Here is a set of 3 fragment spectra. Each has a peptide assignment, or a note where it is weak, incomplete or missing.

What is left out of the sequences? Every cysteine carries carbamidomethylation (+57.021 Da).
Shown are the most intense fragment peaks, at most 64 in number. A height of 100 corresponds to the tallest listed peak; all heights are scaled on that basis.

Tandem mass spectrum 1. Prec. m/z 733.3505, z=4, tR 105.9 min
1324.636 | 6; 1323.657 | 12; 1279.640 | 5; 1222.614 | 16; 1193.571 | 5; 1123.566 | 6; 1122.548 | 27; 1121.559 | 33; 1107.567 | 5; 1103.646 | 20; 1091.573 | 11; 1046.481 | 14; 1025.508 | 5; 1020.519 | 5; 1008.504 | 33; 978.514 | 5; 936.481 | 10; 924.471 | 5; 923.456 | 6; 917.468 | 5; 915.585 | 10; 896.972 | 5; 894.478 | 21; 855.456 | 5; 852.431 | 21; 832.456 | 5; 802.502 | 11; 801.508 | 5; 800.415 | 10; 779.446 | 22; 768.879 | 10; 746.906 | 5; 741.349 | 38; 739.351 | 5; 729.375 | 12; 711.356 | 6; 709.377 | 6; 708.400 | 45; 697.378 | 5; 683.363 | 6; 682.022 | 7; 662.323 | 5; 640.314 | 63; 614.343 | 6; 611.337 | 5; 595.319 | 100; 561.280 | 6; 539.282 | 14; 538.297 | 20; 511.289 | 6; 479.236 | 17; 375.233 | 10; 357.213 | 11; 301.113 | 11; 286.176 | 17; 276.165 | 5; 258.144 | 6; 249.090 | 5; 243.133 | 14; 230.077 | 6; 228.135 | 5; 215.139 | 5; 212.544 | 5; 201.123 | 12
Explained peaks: 276.17: y2, 375.23: y3, 538.30: y4, 595.32: y5, 708.40: y6, 779.45: y7, 894.48: y8, 1008.50: y9, 1107.57: y10, 1222.61: y11, 1323.66: y12, 662.32: y12^2, 286.18: b3, 357.21: b4, 614.34: b7, 729.38: b8, 800.42: b9, 1046.48: b11, 1193.57: b12, 711.36: b8-H2O, 201.12: int(VT), 228.14: int(IN), 230.08: int(ND), 258.14: int(SAV), 301.11: int(NDA)
Rank 1: TALASAVDAMDFINDATDVNDALGYVTR with an M+1 precursor (75%) or TALASAVDAMDFIN(deam)DATDVNDALGYVTR (10%)

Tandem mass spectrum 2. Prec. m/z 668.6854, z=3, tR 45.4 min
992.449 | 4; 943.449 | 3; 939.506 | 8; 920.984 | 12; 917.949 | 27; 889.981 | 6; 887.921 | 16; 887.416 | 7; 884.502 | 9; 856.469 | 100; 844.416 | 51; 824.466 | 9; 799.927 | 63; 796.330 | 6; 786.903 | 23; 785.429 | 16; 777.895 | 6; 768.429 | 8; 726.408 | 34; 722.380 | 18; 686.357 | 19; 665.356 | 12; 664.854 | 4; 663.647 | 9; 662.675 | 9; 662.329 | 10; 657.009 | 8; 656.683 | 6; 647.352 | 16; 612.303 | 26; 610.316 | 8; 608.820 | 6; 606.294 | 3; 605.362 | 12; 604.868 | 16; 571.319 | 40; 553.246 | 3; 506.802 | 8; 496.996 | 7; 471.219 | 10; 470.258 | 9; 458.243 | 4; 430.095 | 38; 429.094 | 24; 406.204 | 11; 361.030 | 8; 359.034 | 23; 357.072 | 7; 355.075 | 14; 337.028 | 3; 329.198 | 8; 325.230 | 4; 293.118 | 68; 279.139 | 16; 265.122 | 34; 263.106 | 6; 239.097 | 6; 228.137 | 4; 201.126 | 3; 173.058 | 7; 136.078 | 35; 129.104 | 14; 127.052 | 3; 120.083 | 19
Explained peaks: 884.50: y8, 506.80: y9^2, 604.87: y11^2, 726.41: y14^2, 799.93: y15^2, 856.47: y16^2, 571.32: y16^3, 920.98: y17^2, 293.12: b2, 406.20: b3, 796.33: b7, 992.45: b9, 824.47: y16-CH4SO^2, 265.12: a2, 647.35: prec-CH4SO^3, 662.68: prec-H2O^3, 136.08: immonium Y
Rank 1: YEIM(ox)DGAPVKGESIPIRL (90%)
Bond coverage: 7 of 17

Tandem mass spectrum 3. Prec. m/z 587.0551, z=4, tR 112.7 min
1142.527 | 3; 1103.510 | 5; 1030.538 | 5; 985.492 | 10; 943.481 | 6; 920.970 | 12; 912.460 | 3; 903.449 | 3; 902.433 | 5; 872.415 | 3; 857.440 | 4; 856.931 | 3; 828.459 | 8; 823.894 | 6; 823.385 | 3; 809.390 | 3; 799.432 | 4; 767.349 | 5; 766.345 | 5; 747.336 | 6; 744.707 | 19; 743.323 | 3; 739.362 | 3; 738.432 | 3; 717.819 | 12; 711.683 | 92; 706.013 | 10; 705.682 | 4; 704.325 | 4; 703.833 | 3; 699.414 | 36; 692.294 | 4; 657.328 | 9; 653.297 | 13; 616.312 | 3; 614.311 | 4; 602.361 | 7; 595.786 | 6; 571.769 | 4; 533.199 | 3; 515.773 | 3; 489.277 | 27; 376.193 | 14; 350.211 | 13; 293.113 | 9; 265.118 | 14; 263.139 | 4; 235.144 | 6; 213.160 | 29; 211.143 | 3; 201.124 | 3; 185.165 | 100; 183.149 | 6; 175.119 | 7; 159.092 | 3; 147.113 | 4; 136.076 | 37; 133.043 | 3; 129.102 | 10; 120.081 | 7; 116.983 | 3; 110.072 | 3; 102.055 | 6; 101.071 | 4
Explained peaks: 175.12: y1, 376.19: y3, 489.28: y4, 602.36: y5, 699.41: y6, 350.21: y6^2, 828.46: y7, 943.48: y8, 1103.51: y9, 616.31: y10^2, 799.43: y13^2, 856.93: y14^2, 920.97: y15^2, 614.31: y15^3, 711.68: y17^3, 744.71: y18^3, 213.16: b2, 823.89: b13^2, 872.42: b14^2, 912.46: y15-NH3^2, 185.17: a2, 183.15: int(PL-CO), 201.12: int(LS), 211.14: int(PL), 235.14: int(VY-CO), 263.14: int(VY), 265.12: int(YE-CO), 293.11: int(YE), 533.20: int(KCDE), 101.07: immonium Q, 102.06: immonium E, 133.04: immonium C(cam), 136.08: immonium Y, 857.44: y14^2 13C
Rank 1: LVYEQDRPLKCDEPILSNR (99%)
Bond coverage: 14 of 18

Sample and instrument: The sample was taken from Homo sapiens. How were the ions fragmented? By HCD.